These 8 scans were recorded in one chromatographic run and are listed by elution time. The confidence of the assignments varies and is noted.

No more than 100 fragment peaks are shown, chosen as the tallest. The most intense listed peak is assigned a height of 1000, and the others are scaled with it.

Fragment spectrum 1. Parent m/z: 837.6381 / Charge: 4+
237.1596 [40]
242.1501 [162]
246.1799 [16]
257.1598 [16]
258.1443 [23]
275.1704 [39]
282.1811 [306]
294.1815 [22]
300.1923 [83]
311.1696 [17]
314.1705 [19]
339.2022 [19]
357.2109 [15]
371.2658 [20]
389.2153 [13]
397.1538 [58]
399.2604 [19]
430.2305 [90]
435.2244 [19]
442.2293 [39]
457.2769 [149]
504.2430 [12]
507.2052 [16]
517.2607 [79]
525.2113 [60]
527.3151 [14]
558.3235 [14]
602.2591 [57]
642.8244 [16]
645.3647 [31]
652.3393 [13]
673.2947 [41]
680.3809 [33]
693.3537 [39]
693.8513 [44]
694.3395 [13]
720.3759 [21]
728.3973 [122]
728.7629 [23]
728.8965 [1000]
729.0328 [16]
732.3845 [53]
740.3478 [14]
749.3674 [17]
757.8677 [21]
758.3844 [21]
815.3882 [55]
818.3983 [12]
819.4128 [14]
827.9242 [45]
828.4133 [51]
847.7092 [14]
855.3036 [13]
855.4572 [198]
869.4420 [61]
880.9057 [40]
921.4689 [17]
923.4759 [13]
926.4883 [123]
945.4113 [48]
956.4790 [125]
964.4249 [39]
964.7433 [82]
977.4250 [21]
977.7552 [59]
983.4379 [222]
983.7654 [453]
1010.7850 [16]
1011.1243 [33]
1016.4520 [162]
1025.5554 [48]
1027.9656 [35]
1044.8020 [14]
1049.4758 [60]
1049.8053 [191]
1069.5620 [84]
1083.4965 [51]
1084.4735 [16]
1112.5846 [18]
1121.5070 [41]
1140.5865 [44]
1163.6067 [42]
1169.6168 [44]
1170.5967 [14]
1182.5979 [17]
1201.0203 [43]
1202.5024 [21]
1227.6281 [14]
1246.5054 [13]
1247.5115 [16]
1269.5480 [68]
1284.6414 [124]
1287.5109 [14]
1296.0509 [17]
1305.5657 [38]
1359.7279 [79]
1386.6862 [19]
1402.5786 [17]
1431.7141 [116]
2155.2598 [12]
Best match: VTVVGGPQAHC[+57.0215]WYMMDETGSALSHSSTPNVK as its M+1 isotope
Match probability: 98%
Monoisotopic mass: 3345.5217 Da
Explained intensity: 45%
Backbone bonds with an ion: 23 of 30
Fragment ions:
983.7654 → y27+++ isotope
282.1811 → b3-H2O
983.4379 → y27+++
1049.8053 → y29+++ isotope
1016.4520 → y28+++
457.2769 → y4
956.4790 → y9
1284.6414 → y13
1069.5620 → y10
300.1923 → b3
1269.5480 → y22++
869.4420 → y8
1049.4758 → y29+++
815.3882 → y16++
732.3845 → y7
945.4113 → y25+++
1140.5865 → y11
693.8513 → y14++ isotope
1201.0203 → y21++
880.9057 → y17++
964.4249 → y26+++
693.3537 → y14++
1027.9656 → y19++
645.3647 → y6
757.8677 → y15++
371.2658 → a4
435.2244 → y8++
314.1705 → y6-H2O++
399.2604 → b4
311.1696 → internal PNV
1296.0509 → y23-H2O++
749.3674 → y15-NH3++
642.8244 → y13++
246.1799 → y2
357.2109 → internal TVVG
1227.6281 → y12
558.3235 → y5

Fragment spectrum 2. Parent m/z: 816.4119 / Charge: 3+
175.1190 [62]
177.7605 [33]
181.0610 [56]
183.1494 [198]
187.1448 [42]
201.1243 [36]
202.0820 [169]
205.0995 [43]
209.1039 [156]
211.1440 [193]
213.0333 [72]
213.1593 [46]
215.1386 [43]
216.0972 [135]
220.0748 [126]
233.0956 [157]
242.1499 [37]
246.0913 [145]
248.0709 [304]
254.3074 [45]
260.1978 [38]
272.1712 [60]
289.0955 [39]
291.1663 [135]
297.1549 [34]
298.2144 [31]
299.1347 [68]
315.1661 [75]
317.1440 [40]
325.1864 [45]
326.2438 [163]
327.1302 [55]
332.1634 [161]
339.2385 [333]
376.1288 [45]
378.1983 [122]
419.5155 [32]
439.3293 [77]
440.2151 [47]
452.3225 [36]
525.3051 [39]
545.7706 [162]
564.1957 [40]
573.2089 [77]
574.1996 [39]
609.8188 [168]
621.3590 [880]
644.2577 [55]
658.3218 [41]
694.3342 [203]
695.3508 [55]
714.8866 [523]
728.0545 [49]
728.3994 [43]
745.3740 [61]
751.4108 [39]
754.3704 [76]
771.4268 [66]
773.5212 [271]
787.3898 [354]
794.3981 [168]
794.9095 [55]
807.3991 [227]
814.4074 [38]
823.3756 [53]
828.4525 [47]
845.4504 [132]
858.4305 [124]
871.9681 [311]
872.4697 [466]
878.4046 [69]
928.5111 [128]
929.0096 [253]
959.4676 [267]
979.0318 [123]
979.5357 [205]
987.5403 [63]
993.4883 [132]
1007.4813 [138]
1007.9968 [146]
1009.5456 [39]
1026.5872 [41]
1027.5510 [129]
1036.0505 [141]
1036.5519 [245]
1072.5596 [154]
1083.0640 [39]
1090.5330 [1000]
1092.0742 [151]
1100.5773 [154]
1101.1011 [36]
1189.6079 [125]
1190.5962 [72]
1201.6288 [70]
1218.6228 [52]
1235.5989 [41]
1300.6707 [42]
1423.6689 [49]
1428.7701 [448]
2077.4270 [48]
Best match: SC[+57.0215]QNTIS[+27.9949]SIPLKPGLEGYAMPR
Match probability: 45%
Other candidates: SC[+57.0215]QNTISS[+27.9949]IPLKPGLEGYAMPR 45%
The doubt is over which residue is modified.
Fragment ions for the leading candidate:
1090.5330 → y10
714.8866 → y13++
872.4697 → y16++
1428.7701 → y13
339.2385 → internal PLK
248.0709 → b2
929.0096 → y17++
1036.5519 → y19++
979.5357 → y18++
694.3342 → y6
609.8188 → y11++
545.7706 → y10++
1100.5773 → y20++
1092.0742 → y20-NH3++
993.4883 → y9
1027.5510 → y19-H2O++
220.0748 → a2
573.2089 → b5-H2O
771.4268 → y14++
175.1190 → y1
272.1712 → y2
823.3756 → y7
1218.6228 → y11
376.1288 → b3
574.1996 → b5-NH3
452.3225 → internal IPLK

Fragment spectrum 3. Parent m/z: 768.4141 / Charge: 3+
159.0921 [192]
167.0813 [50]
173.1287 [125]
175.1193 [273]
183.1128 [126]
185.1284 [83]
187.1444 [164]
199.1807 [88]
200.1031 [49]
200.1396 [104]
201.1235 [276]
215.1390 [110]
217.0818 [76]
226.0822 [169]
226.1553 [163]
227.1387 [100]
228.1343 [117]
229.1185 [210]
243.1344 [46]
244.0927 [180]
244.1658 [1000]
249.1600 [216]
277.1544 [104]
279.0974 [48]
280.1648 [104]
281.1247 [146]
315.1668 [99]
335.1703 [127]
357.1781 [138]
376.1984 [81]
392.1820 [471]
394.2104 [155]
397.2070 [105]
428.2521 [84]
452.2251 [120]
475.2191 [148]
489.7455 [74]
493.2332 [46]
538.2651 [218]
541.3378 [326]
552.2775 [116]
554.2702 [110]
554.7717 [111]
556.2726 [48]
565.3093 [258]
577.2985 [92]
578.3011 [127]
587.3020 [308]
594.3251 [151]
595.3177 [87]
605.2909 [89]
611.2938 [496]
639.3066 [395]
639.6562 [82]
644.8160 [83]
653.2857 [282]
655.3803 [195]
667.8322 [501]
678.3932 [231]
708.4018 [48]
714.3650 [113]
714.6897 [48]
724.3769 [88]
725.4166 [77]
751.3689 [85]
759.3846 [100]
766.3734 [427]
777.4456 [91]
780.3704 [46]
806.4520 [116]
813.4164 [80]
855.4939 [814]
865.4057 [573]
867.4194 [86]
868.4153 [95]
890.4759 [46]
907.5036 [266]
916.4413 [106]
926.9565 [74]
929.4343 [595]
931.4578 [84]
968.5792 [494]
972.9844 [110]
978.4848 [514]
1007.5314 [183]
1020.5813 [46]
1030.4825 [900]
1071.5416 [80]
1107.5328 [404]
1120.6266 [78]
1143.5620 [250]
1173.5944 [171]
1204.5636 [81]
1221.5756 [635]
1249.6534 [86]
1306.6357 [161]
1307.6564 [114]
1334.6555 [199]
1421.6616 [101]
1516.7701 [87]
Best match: [+43.0058]-ALSTHSPEIENLLSLNPSIPK
Match probability: 40%
Other candidates: something unlisted 60%
Fragment ions:
244.1658 → y2
855.4939 → y8
968.5792 → y9
541.3378 → y5
655.3803 → y6
226.1553 → y2-H2O
228.1343 → b2
554.7717 → b10++
200.1396 → a2
227.1387 → y2-NH3
759.3846 → b14-H2O++
315.1668 → b3
428.2521 → y8++
1204.5636 → b11-H2O

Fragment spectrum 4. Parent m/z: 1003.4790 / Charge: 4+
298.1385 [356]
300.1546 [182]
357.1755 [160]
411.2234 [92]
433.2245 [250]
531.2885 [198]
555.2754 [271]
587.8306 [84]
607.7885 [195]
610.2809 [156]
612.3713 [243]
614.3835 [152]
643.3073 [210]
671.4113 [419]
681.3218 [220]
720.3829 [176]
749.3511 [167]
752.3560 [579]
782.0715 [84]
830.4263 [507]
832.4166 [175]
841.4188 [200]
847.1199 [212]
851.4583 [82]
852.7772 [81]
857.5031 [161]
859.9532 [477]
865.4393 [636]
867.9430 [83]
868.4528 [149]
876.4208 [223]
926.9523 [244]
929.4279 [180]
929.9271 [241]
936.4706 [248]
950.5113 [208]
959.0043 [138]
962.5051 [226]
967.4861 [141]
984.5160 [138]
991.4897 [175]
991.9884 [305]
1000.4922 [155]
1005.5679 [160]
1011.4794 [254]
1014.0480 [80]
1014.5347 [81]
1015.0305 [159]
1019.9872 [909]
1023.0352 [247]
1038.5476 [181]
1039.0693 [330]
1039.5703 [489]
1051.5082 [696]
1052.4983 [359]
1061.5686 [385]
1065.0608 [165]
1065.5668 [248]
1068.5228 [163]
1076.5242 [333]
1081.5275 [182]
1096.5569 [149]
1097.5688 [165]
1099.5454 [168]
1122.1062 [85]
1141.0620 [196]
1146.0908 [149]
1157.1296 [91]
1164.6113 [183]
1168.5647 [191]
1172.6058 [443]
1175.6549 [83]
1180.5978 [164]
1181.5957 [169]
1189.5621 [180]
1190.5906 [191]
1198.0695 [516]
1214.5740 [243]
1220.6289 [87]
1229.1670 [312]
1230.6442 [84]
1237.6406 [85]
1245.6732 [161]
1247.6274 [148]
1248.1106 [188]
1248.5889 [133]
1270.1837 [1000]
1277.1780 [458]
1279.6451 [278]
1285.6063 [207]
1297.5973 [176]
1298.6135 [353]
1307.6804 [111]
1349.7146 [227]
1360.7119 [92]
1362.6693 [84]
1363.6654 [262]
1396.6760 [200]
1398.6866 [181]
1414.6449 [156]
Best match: HETLEAAIADYAETVNELGETANGLVESNHPESEQIK as its M+2 isotope
Match probability: 98%
Monoisotopic mass: 4007.8872 Da
Explained intensity: 43%
Backbone bonds with an ion: 23 of 36
Fragment ions:
1019.9872 → y19++
1051.5082 → b10
865.4393 → b8
752.3560 → b7
1198.0695 → y22++
830.4263 → y7
1298.6135 → b25-NH3++
1076.5242 → y20++
991.9884 → y18++ isotope
1011.4794 → y19-NH3++
433.2245 → b8++
936.4706 → b9
926.9523 → y17++
1214.5740 → b11
929.9271 → b17++ isotope
876.4208 → y16++
681.3218 → b6
643.3073 → b12++
1285.6063 → b12
1396.6760 → y12
1141.0620 → y21++
607.7885 → b11++
1168.5647 → y10
1081.5275 → y9
300.1546 → internal IAD
929.4279 → b17++
1189.5621 → y22-NH3++
1297.5973 → y11
991.4897 → y18++
749.3511 → b14-H2O++
357.1755 → internal NEL
610.2809 → b5
1414.6449 → b13
1247.6274 → y23++
967.4861 → y8
1362.6693 → y25++

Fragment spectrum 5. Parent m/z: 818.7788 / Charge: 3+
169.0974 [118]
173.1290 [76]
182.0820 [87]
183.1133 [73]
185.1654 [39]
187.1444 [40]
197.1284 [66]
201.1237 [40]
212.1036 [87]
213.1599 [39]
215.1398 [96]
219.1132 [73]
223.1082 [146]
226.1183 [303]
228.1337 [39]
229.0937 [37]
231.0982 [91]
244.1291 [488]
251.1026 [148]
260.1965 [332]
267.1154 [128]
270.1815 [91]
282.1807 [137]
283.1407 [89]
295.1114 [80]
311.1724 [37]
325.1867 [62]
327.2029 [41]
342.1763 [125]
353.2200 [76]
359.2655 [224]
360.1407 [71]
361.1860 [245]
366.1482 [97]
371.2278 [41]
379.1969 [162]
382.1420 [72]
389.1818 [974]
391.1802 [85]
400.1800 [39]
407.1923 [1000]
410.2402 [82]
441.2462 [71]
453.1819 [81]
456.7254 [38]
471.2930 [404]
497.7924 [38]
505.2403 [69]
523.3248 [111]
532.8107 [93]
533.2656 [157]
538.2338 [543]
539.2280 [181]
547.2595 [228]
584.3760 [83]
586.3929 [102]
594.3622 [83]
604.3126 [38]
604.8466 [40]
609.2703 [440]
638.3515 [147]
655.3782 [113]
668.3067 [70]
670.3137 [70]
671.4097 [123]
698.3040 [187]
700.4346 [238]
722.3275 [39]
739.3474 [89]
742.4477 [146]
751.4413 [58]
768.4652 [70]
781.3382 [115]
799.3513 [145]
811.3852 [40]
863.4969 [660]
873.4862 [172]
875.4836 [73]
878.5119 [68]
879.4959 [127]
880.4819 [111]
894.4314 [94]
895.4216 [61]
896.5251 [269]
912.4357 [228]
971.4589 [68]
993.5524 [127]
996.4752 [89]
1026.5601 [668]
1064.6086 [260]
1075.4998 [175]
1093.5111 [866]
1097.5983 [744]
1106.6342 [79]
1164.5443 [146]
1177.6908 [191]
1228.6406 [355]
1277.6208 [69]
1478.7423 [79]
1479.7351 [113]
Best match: GVLTANVLGAPALLAPGQFMHTLY
Match probability: 98%
Monoisotopic mass: 2453.3141 Da
Precursor mass error: +0.2 ppm
Explained intensity: 25%
Backbone bonds with an ion: 13 of 23
Fragment ions:
1093.5111 → y9
226.1183 → internal GAP
896.5251 → b10
1064.6086 → b12
547.2595 → y9++
1177.6908 → b13
698.3040 → internal PGQFMH
1075.4998 → y9-H2O
533.2656 → y4
638.3515 → b7-NH3
1164.5443 → y10
282.1807 → internal PAL
879.4959 → b10-NH3
655.3782 → b7
270.1815 → b3
996.4752 → y8
283.1407 → internal PGQ
182.0820 → y1
353.2200 → b4-H2O
768.4652 → b8
1277.6208 → y11
878.5119 → b10-H2O
751.4413 → b8-NH3
327.2029 → internal NVL
371.2278 → b4
811.3852 → y6

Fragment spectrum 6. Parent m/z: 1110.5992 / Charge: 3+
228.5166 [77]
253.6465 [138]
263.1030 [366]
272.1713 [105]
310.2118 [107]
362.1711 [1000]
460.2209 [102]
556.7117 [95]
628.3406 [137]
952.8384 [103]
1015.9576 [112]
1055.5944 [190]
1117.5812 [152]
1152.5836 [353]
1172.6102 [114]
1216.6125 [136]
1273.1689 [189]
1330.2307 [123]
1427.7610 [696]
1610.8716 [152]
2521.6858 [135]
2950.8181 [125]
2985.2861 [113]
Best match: FDVLPLVLQAGGERPEYFEIPEDLILEVK as its M+1 isotope
Match probability: 90%
Monoisotopic mass: 3327.7642 Da
Explained intensity: 63%
Backbone bonds with an ion: 7 of 28
Fragment ions:
362.1711 → b3
1427.7610 → y25++
263.1030 → b2
1152.5836 → y20++
1055.5944 → y9
1273.1689 → y22++
1216.6125 → y21++
310.2118 → internal VLP

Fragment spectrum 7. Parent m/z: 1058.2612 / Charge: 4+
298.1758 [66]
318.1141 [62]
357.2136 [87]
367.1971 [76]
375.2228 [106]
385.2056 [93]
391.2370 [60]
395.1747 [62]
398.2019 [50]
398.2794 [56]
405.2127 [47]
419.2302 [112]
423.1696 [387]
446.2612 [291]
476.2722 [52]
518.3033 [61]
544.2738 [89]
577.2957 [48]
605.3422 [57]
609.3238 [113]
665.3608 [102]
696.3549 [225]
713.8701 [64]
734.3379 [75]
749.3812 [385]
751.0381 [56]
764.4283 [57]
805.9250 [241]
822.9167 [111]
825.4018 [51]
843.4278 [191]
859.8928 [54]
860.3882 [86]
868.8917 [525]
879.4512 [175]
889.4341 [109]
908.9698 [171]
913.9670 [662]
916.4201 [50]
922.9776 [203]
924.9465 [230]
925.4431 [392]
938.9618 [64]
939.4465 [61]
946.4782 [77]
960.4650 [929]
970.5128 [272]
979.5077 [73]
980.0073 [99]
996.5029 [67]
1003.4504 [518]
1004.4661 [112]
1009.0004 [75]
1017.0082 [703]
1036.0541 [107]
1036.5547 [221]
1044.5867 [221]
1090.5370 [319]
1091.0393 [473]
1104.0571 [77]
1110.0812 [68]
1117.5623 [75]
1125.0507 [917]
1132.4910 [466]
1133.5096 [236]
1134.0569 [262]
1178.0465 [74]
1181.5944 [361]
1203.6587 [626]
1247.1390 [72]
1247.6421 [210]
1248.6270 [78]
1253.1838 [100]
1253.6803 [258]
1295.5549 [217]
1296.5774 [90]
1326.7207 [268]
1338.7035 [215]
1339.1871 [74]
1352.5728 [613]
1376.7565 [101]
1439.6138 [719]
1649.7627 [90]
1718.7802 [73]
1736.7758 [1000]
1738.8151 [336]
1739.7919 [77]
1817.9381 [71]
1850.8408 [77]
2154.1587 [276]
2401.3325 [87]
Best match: unknown

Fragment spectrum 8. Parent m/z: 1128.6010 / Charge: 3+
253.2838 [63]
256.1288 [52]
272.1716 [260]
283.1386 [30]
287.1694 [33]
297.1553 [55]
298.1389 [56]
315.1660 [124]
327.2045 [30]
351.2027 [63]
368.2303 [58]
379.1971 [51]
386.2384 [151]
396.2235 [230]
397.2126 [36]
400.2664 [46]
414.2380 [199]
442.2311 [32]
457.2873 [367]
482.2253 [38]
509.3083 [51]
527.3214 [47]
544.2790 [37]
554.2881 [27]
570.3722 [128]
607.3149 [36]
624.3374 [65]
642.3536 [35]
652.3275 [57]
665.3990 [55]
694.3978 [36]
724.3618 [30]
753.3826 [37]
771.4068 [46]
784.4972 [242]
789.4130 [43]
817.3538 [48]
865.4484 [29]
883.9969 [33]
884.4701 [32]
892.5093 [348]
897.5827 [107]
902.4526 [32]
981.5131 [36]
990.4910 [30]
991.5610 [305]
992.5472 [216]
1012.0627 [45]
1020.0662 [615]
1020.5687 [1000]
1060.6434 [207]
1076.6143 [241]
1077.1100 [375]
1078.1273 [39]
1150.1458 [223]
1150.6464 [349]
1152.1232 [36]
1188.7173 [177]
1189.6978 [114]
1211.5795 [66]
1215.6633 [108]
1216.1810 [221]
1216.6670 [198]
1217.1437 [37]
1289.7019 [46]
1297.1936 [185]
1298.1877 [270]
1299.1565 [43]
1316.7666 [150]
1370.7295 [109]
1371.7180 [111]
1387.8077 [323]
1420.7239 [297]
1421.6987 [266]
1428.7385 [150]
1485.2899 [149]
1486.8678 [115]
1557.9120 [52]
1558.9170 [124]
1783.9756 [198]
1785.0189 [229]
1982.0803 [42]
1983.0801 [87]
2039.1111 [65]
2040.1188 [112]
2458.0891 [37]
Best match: SLGGVLDFYMFLGPTPEAVAQQYITLIGKPR as its M+2 isotope
Match probability: 99%
Monoisotopic mass: 3380.7843 Da
Explained intensity: 70%
Backbone bonds with an ion: 23 of 30
Fragment ions:
1020.5687 → y19++ isotope
1020.0662 → y19++
1077.1100 → y20++ isotope
457.2873 → y4
1150.6464 → y21++ isotope
892.5093 → y16++
1387.8077 → y12
991.5610 → y18++
272.1716 → y2
784.4972 → y7
1076.6143 → y20++
396.2235 → b5-H2O
1150.1458 → y21++
1060.6434 → y9
414.2380 → b5
1783.9756 → y16
1297.1936 → y23++
1188.7173 → y10
386.2384 → a5
1316.7666 → y11
570.3722 → y5
315.1660 → b4
1558.9170 → y14 isotope
1486.8678 → y13
2040.1188 → y19 isotope
1370.7295 → y24++
1215.6633 → y22++
897.5827 → y8
1983.0801 → y18 isotope
624.3374 → b7-H2O
2039.1111 → y19
298.1389 → internal PEA
297.1553 → b4-H2O
1557.9120 → y14
256.1288 → internal GPT
509.3083 → b6-H2O
527.3214 → b6
771.4068 → b8-H2O
400.2664 → y3
789.4130 → b8
1982.0803 → y18
694.3978 → y12++
642.3536 → b7
883.9969 → y16-NH3++
287.1694 → a4
327.2045 → internal LGGV

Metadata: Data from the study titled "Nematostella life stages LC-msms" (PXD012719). The sample material stems from Nematostella vectensis. Protease used: trypsin. Tandem mass spectra were obtained on Q Exactive by means of HCD fragmentation.